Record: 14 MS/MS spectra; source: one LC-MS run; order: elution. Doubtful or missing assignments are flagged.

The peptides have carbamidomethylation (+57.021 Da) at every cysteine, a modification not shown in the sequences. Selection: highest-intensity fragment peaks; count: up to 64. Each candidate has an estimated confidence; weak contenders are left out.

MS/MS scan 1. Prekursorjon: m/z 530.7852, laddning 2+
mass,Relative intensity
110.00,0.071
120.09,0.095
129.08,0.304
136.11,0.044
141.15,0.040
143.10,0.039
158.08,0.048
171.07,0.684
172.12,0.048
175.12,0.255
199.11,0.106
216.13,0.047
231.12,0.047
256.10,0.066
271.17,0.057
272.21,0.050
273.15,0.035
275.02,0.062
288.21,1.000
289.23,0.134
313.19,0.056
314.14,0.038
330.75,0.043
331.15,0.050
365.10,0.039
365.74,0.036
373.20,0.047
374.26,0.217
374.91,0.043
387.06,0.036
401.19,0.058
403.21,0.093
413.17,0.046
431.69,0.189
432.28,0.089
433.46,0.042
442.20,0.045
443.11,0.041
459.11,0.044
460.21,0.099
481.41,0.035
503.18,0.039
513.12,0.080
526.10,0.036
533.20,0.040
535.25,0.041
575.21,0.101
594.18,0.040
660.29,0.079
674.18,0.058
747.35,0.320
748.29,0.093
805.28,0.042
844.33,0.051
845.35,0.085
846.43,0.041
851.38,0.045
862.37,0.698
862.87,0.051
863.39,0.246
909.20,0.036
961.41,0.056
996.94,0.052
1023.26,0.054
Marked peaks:
175.12: y_1 +R
288.21: y_2 +I
403.21: y_3 +D
660.29: y_5 +KE
330.75: y_5 2+
747.35: y_6 +S
374.26: y_6 2+
862.37: y_7 +N[Deamidated]
431.69: y_7 2+
961.41: y_8 +V
199.11: b_2 +VV
314.14: b_3 +N[Deamidated]
401.19: b_4 +S
158.08: y_1-NH3
271.17: y_2-NH3
844.33: y_7-H2O
845.35: y_7-NH3
171.07: a_2
373.20: a_4
748.29: y_6 isotope
846.43: y_7-NH3 isotope
Best hit: VVN[Deamidated]SKEDIR, 0.98
Chemical formula: C44H77N13O17; Backbone bonds with an ion: 7 of 8; From protein: Succinate--CoA ligase [ADP-forming] subunit beta (sucC, P0A838); Location: 62-70

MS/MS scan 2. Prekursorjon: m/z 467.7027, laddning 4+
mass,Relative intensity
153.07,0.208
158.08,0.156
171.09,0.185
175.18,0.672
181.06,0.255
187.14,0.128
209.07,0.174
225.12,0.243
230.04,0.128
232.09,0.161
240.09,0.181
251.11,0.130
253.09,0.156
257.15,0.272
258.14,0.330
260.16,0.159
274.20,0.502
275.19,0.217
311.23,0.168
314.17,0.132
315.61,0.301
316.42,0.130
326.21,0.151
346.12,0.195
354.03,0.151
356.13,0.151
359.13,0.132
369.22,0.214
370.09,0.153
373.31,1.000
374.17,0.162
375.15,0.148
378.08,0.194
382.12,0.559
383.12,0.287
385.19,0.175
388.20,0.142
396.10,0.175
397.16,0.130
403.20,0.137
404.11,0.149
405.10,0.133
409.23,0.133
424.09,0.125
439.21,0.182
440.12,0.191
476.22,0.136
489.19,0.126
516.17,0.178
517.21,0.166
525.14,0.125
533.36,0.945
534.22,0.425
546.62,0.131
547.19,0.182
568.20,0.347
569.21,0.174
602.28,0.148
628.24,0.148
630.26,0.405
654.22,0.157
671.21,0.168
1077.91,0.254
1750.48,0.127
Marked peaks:
175.18: y_1 +R
274.20: y_2 +V
373.31: y_3 +V
187.14: y_3 2+
533.36: y_4 +C
630.26: y_5 +P
315.61: y_5 2+
181.06: b_1 +[Carbamyl]-H
671.21: b_5
158.08: y_1-NH3
257.15: y_2-NH3
516.17: b_4-H2O
153.07: a_1
240.09: a_2
374.17: y_3 isotope
Best hit: [Carbamyl]-HSHEHHADDEPCVVR, 0.90
Chemical formula: C75H110N28O27S; Backbone bonds with an ion: 7 of 14; From protein: Glutamate--tRNA ligase (gltX, Q8XBN2); Location: 127-141

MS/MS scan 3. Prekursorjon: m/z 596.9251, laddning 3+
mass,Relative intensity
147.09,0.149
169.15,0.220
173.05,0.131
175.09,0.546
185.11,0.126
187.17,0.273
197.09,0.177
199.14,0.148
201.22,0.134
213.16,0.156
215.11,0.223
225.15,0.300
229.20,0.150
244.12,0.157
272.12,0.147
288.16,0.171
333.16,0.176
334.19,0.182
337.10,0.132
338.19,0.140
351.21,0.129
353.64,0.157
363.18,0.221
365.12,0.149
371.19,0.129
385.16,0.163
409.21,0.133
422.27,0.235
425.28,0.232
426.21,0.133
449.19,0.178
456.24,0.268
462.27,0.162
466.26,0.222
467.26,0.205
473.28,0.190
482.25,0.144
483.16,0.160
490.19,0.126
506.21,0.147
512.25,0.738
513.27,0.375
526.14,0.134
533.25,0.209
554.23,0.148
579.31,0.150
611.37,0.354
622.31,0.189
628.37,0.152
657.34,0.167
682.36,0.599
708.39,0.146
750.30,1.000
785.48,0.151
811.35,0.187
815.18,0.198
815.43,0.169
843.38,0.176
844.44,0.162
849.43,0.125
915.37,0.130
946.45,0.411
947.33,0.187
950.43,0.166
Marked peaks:
175.09: y_1 +R
288.16: y_2 +L
425.28: y_3 +H
512.25: y_4 +S
611.37: y_5 +V
682.36: y_6 +A
811.35: y_7 +E
173.05: b_2 +N[Deamidated]G
815.18: b_7
526.14: a_5
554.23: b_5 or b_9 2+
Best hit: N[Deamidated]GDEHTCYEAVSHLR, 0.98
Chemical formula: C73H109N23O28S; Backbone bonds with an ion: 9 of 14; From protein: Uncharacterized protein YfeK (yfeK, Q47702); Location: 47-61

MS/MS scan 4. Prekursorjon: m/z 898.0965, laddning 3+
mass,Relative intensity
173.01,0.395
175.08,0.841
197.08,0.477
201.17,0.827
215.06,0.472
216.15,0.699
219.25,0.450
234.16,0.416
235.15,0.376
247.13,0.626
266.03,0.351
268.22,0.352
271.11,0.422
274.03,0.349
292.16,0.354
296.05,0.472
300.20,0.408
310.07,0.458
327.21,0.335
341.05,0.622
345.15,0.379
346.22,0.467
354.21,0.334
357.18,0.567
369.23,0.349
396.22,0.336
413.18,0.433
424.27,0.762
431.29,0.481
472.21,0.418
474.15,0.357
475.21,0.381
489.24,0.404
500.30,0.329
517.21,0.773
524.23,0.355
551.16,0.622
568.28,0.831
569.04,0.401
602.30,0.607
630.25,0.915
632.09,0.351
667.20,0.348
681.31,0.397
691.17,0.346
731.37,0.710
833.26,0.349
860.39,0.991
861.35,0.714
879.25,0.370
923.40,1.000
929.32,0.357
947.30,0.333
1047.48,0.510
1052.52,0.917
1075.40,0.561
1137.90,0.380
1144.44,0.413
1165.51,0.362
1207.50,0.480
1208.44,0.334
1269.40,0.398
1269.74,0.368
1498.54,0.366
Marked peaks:
175.08: y_1 +R
431.29: y_3 +QQ
568.28: y_4 +H
681.31: y_5 +L
923.40: y_7 +QN
1052.52: y_8 +E
1165.51: y_9 +L
517.21: b_5
630.25: b_6 +I
731.37: b_7 +T
860.39: b_8 +E
1075.40: b_10 +SQ
413.18: y_3-H2O
271.11: a_3
Best hit: RAASMITESQCYQLEQNLHQQR as its M+1 isotope, 0.99
Chemical formula: C110H179N37O38S2; Backbone bonds with an ion: 12 of 21; From protein: Uncharacterized HTH-type transcriptional regulator YdfH (ydfH, P0ACM3); Location: 100-121

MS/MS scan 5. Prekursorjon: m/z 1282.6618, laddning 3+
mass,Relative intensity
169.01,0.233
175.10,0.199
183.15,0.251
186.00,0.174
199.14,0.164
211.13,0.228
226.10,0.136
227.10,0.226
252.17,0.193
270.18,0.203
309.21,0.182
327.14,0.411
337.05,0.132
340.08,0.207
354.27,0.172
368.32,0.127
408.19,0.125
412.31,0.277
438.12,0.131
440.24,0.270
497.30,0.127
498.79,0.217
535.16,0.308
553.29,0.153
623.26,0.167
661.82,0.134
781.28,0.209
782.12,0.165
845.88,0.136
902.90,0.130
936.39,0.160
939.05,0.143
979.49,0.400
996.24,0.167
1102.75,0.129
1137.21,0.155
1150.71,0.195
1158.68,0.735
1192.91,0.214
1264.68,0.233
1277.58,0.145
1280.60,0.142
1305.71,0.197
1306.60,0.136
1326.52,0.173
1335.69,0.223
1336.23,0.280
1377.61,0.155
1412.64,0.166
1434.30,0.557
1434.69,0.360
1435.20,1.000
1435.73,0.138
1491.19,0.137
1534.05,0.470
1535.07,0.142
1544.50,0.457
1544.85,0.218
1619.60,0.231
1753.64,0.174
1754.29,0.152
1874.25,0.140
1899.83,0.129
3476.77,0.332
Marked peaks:
175.10: y_1 +R
498.79: y_9 2+
661.82: y_12 2+ +PTQ
781.28: y_15 2+ +PAA
902.90: y_18 2+ +ATA
1158.68: y_24 2+
1434.30: y_29 2+
1534.05: y_31 2+ +AQ
1137.21: y_35 3+
1753.64: y_36 2+ +P
211.13: b_2 +LP
340.08: b_3 +E
1544.50: b_33 2+
979.49: y_9-NH3
1305.71: y_12-NH3
1277.58: y_26-H2O 2+
183.15: a_2
1326.52: y_27-H2O 2+ or y_27-NH3 2+
1306.60: y_12-NH3 isotope
Best hit: LPEPATGIAQPTPQQPATGNAATAPAAPTQPAANRSPQR as its M+1 isotope, 0.75; none of these, 0.25

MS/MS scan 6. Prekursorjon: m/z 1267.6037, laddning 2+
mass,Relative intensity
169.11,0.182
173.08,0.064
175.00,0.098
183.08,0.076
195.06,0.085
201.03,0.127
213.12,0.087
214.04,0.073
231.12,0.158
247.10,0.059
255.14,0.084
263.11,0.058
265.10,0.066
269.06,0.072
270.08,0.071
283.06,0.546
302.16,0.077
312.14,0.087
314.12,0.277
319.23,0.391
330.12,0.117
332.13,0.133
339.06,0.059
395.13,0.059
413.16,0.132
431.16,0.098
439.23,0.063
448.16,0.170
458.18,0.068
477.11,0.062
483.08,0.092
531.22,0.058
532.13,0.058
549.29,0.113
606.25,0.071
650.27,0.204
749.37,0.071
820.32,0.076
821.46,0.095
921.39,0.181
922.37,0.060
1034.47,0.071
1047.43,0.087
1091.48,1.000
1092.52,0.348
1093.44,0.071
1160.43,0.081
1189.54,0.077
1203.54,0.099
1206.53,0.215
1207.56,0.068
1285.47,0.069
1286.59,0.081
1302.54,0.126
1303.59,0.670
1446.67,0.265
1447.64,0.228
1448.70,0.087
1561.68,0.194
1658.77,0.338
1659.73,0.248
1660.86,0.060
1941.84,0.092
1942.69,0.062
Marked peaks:
175.00: y_1 +R
319.23: y_3 +SG
448.16: y_4 +E
549.29: y_5 +T
650.27: y_6 +T
749.37: y_7 +V
820.32: y_8 +A
921.39: y_9 +T
1034.47: y_10 +I
1091.48: y_11 +G
1206.53: y_12 +N[Deamidated]
1303.59: y_13 +P
1447.64: y_15 +GS
1561.68: y_16 +N
1658.77: y_17 +P
201.03: b_2 +VT
330.12: b_3 +E
431.16: b_4 +T
531.22: y_5-H2O
1189.54: y_12-NH3
1285.47: y_13-H2O
1286.59: y_13-NH3
183.08: b_2-H2O
312.14: b_3-H2O
413.16: b_4-H2O
173.08: a_2
1203.54: a_12
1092.52: y_11 isotope
1207.56: y_12 isotope
1448.70: y_15 isotope
1659.73: y_17 isotope
Best hit: VTETYPANPNGSPN[Deamidated]GITAVTTESGR, 0.40; none of these, 0.60

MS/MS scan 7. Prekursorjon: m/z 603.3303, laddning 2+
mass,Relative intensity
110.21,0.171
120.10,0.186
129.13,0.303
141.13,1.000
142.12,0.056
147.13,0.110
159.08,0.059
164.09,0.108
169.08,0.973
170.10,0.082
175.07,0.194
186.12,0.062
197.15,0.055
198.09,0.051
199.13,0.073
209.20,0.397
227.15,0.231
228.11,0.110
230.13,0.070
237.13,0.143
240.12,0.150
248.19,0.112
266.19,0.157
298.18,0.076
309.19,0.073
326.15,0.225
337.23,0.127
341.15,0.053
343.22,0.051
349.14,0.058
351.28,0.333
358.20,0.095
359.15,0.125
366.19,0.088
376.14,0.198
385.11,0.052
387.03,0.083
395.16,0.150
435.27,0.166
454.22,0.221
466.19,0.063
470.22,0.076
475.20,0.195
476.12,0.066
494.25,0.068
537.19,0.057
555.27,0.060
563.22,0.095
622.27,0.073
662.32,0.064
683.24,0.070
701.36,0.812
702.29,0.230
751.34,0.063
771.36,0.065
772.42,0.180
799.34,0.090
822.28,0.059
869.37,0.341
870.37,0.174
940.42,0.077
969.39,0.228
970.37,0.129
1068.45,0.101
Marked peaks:
147.13: y_1 +K
376.14: y_3 +QT
475.20: y_4 +V
701.36: y_6 +PE
351.28: y_6 2+
772.42: y_7 +A
387.03: y_7 2+
869.37: y_8 +P
435.27: y_8 2+
169.08: b_2 +PA
266.19: b_3 +P
337.23: b_4 +A
129.13: y_1-H2O
230.13: y_2-H2O
358.20: y_3-H2O
359.15: y_3-NH3
683.24: y_6-H2O
141.13: a_2
309.19: a_4
248.19: y_2 or b_3-H2O
476.12: y_4 isotope
702.29: y_6 isotope
870.37: y_8 isotope
Best hit: PAPAPAPEVQTK, 0.99
Chemical formula: C54H88N14O17; Backbone bonds with an ion: 8 of 11; From protein: Outer membrane protein A (ompA, P0A911); Location: 202-213; Cleavage: one end was not made by the enzyme

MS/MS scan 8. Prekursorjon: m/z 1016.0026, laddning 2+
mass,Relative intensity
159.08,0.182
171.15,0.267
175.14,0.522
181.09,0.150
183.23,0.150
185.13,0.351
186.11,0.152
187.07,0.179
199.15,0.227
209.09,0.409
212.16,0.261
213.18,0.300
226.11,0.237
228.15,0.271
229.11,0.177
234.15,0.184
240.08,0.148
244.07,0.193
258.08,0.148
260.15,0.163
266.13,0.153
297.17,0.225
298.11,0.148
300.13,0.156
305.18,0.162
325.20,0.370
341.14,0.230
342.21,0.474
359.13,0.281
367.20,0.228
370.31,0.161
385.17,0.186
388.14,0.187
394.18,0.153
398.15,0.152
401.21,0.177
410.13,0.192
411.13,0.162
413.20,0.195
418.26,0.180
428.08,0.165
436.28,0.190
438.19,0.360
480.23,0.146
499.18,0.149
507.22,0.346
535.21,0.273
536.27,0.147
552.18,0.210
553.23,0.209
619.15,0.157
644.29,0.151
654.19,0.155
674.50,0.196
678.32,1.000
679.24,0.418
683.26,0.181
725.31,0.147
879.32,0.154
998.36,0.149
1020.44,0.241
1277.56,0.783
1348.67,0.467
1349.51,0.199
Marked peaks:
175.14: y_1 +R
678.32: y_6
1020.44: y_9 +VQD
1277.56: y_12 +GTV
1348.67: y_13 +A
187.07: b_2 +GE
244.07: b_3 +G
359.13: b_4 +D
305.18: y_2-NH3
226.11: b_3-H2O
341.14: b_4-H2O
428.08: b_5-H2O
159.08: a_2
654.19: a_7
725.31: a_8
418.26: y_3-NH3 or a_5
679.24: y_6 isotope
1349.51: y_13 isotope
Best hit: GEGDSVHAGTVVQDGSVLFR as its M+1 isotope, 0.90
Chemical formula: C86H136N26O31; Backbone bonds with an ion: 8 of 19; From protein: Copper-exporting P-type ATPase (copA, Q8XD24); Location: 383-402

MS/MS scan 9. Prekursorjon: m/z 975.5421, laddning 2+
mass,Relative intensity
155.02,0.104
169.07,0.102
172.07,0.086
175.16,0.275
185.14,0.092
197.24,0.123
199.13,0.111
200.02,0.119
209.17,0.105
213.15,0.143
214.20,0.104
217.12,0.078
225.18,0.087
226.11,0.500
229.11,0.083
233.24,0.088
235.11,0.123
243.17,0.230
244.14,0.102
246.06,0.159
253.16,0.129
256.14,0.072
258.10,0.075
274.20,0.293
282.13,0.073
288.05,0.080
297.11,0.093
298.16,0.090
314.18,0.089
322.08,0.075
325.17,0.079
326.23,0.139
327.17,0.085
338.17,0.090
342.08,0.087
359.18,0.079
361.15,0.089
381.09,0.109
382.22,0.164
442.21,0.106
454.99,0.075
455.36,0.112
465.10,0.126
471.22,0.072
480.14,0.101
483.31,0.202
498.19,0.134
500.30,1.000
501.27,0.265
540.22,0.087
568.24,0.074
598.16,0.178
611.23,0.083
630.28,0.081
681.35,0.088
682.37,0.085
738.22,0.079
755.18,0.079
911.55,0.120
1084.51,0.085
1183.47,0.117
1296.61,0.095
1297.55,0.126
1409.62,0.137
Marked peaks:
175.16: y_1 +R
274.20: y_2 +V
500.30: y_4 +PE
1084.51: y_10
1183.47: y_11 +V
1296.61: y_12 +L
1409.62: y_13 +I
755.18: y_14 2+ +V
200.02: b_2 +[Carbamyl]-GV
314.18: b_3 +N
442.21: b_4 +K
256.14: y_2-H2O
483.31: y_4-NH3
598.16: y_5-NH3
297.11: b_3-NH3
172.07: a_2
501.27: y_4 isotope
Best hit: [Carbamyl]-GVNKVILVGNLGQDPEVR, 0.75; none of these, 0.25

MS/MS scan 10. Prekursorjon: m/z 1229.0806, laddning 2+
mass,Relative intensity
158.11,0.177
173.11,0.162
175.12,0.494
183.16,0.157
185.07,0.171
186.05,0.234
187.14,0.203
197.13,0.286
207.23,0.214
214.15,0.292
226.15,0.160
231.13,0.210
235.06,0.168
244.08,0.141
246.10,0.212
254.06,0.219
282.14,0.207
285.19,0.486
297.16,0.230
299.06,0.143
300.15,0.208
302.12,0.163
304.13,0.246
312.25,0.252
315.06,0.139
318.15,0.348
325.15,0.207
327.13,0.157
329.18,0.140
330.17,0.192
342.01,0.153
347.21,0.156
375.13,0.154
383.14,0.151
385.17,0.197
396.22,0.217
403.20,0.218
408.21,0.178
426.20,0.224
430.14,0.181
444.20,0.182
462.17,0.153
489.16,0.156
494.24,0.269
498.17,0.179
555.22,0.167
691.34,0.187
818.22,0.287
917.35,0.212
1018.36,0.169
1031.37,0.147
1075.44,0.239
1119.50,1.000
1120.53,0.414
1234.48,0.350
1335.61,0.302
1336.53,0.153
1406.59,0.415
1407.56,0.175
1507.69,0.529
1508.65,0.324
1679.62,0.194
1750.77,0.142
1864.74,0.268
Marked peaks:
175.12: y_1 +R
246.10: y_2 +A
347.21: y_3 +T
494.24: y_4 +F
917.35: y_9
1018.36: y_10 +T
1119.50: y_11 +T
1234.48: y_12 +D
1335.61: y_13 +T
1406.59: y_14 +A
1507.69: y_15 +T
1679.62: y_17 +GD
1750.77: y_18 +A
1864.74: y_19 +N
158.11: y_1-NH3
329.18: y_3-H2O
330.17: y_3-NH3
214.15: b_3-H2O
462.17: b_5-H2O
818.22: b_9-NH3 or y_8
1120.53: y_11 isotope
1336.53: y_13 isotope
1407.56: y_14 isotope
1508.65: y_15 isotope
Best hit: GSSFTLNAGDTATDTTVN[Ammonia-loss]GGLFTAR, 0.70; none of these, 0.30

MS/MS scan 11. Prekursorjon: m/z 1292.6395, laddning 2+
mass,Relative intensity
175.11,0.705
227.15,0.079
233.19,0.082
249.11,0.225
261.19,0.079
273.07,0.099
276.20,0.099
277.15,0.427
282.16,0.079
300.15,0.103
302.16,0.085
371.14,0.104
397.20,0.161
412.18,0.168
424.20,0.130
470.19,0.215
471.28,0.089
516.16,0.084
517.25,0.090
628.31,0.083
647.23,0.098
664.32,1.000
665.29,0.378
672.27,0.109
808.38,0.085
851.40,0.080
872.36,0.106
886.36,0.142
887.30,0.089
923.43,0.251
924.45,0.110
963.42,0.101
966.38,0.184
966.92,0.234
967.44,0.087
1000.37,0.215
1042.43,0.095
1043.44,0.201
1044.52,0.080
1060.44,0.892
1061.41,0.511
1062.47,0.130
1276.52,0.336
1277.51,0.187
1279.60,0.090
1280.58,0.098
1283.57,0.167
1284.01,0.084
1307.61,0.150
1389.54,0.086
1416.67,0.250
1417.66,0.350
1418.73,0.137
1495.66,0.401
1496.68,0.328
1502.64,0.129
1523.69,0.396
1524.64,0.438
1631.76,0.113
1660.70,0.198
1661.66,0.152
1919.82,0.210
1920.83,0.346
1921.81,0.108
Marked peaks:
175.11: y_1 +R
517.25: y_4 +QVD
664.32: y_5 +F
1060.44: y_9
1276.52: y_11 +SE
1389.54: y_12 +I
1502.64: y_13 +L
1660.70: y_15 +GT
966.92: y_17 2+ +RD
277.15: b_2 +YL
424.20: b_3 +F
808.38: b_6 +IDR
923.43: b_7 +D
1307.61: b_11
1523.69: b_13 +SE
1919.82: b_17
273.07: y_2-NH3
371.14: y_3-H2O
647.23: y_5-NH3
1042.43: y_9-H2O
1043.44: y_9-NH3
851.40: b_15-NH3 2+
249.11: a_2
1279.60: a_11
963.42: y_8 or b_8-NH3
665.29: y_5 isotope
924.45: b_7 isotope
1044.52: y_9-NH3 isotope
1061.41: y_9 isotope
1277.51: y_11 isotope
1524.64: b_13 isotope
1661.66: y_15 isotope
Best hit: YLFIDRDGTLISEPPSDFQVDR as its M+1 isotope, 0.99
Chemical formula: C116H175N29O38; Backbone bonds with an ion: 12 of 21; From protein: Histidine biosynthesis bifunctional protein HisB (hisB, Q9S5G5); Location: 5-26

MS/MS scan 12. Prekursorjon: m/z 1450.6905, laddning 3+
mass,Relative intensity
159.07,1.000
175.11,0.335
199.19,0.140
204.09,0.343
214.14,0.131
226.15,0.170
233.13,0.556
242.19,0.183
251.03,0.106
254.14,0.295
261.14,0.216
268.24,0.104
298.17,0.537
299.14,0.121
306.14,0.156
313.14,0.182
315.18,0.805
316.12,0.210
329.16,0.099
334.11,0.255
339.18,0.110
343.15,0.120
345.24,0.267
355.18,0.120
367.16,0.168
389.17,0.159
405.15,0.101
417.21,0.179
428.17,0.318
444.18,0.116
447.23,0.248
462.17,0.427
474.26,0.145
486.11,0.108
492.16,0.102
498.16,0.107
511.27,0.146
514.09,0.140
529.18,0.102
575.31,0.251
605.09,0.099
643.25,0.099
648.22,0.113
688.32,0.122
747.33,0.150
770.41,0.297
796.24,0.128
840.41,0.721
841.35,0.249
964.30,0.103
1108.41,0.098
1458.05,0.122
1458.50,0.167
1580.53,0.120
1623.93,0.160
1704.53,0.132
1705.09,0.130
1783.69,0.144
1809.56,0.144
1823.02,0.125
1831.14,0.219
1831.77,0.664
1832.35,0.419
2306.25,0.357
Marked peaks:
175.11: y_1 +R
345.24: y_3 +AV
474.26: y_4 +E
840.41: y_8
1108.41: y_20 2+
1458.50: y_27 2+
1705.09: y_32 2+
1831.77: y_35 2+ +PGV
261.14: b_2 +LF
447.23: b_3 +W
575.31: b_4 +Q
688.32: b_5 +L
233.13: a_2
159.07: immonium W
841.35: y_8 isotope
Best hit: LFWQLPGVYSTAAGYTGGYTPNPTYREVCSGDTGHAEAVR as its M+1 isotope, 0.70; LFWQLPGVYSTAAGYTGGYTPN[Deamidated]PTYREVCSGDTGHAEAVR, 0.15
The extra dalton could be deamidation or an isotope peak.
From protein: Peptide methionine sulfoxide reductase MsrA (msrA, P0A744); Location: 59-98

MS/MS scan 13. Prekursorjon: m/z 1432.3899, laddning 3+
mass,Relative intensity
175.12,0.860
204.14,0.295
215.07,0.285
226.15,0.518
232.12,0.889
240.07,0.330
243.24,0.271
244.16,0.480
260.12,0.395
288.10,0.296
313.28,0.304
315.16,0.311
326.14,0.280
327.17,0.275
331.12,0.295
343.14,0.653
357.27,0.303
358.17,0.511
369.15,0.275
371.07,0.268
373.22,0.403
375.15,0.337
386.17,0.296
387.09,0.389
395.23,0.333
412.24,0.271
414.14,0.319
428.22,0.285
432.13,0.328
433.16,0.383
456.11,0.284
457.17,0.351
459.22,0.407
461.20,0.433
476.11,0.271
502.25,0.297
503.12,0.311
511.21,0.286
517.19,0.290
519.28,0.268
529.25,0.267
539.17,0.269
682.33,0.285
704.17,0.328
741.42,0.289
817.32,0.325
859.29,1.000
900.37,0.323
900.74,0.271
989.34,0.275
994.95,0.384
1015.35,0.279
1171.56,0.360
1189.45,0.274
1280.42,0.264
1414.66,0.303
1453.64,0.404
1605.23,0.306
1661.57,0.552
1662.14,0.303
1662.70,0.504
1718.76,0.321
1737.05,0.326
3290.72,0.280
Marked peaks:
175.12: y_1 +R
288.10: y_2 +L
476.11: y_4 +ST
900.37: y_8
1015.35: y_9 +D
1171.56: y_10 +R
1605.23: y_30 2+
1661.57: y_31 2+ +L
232.12: b_2 +AC
331.12: b_3 +V
432.13: b_4 +T
503.12: b_5 +A
859.29: b_8 +DKI
371.07: y_3-H2O
459.22: y_4-NH3
215.07: b_2-NH3
414.14: b_4-H2O
204.14: a_2
Best hit: ACVTADKIILMQAANTGLTEGSTPNGNDYDRDVVIISTLR as its M+2 isotope, 0.75; ACVTADKIILMQAANTGLTEGSTPN[Deamidated]GNDYDRDVVIISTLR as its M+1 isotope, 0.05; none of these, 0.20
The extra dalton could be deamidation or an isotope peak.
From protein: Quinone-dependent D-lactate dehydrogenase (dld, P06149); Location: 64-103

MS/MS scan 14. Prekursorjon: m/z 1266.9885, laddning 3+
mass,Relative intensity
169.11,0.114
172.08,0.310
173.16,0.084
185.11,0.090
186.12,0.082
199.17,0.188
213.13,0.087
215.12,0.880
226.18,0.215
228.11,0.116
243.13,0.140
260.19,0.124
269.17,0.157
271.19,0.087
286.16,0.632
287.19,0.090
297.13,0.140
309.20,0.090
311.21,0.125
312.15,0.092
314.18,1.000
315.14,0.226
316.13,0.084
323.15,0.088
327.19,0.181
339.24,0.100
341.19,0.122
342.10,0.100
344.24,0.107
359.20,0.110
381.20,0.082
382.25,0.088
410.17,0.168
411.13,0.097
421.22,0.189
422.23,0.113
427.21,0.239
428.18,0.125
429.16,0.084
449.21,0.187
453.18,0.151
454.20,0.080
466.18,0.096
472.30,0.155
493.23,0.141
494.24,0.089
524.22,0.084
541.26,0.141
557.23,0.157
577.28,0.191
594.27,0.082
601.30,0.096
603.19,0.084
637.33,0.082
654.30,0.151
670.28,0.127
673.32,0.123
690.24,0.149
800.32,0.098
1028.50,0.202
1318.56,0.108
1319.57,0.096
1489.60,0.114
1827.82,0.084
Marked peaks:
260.19: y_2 +LK
359.20: y_3 +V
472.30: y_4 +I
601.30: y_5 +E
466.18: y_8 2+ +TQT
1028.50: y_9 +P
1489.60: y_13
1827.82: y_17
215.12: b_2 +[Carbamyl]-GN
314.18: b_3 +V
427.21: b_4 +I
541.26: b_5 +N
654.30: b_6 +L
243.13: y_2-NH3
341.19: y_3-H2O
297.13: b_3-NH3
410.17: b_4-NH3
524.22: b_5-NH3
637.33: b_6-NH3
286.16: a_3
Best hit: [Carbamyl]-GNVINLSLGFSHPVDHQLPAGITAECPTQTEIVLK, 0.40; none of these, 0.60

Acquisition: The sample originates from Escherichia coli. Proteolysis: trypsin. Acquisition instrument: Orbitrap Fusion Lumos. Fragment tolerance: 0.5 m/z.